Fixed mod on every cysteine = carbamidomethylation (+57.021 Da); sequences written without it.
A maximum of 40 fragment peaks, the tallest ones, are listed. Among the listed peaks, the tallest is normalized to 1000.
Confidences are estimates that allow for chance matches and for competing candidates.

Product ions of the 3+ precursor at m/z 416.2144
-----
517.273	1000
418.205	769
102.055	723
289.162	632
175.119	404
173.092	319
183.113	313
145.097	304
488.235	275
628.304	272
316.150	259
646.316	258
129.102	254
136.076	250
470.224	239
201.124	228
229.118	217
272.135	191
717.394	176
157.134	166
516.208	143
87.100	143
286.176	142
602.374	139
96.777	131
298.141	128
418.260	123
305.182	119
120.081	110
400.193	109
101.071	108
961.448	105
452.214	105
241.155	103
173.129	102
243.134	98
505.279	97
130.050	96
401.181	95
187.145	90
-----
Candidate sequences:
1. TAISDLEVENR (almost certain)
Calculated mass: 1245.6201 Da | Error: +1.0 ppm | Organism: Escherichia coli | Neutral mass: 1245.621 Da | Order taken from the database: T1-A2, S4-D5
Ions assigned: Imm-E = 102.055, a2 = 145.097, b2 = 173.092, internal IS-CO = 173.129, y1 = 175.119, internal IS-H2O = 183.113, internal IS = 201.124, internal DL = 229.118, internal LE = 243.134, y2-NH3 = 272.135, b3 = 286.176, y2 = 289.162, internal ISD-H2O = 298.141, internal ISD = 316.150, y3-H2O = 400.193, y3-NH3 = 401.181, y3 = 418.205, b5-H2O = 470.224, b5 = 488.235, y4 = 517.273, y5-H2O = 628.304, y5 = 646.316

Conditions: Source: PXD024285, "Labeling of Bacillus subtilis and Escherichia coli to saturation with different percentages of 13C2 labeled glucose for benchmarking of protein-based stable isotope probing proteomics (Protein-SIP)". The study covers Escherichia coli and Bacillus subtilis subsp. subtilis 6051-HGW. The protease here was trypsin. The instrument was Q Exactive Plus, and the fragmentation method was HCD.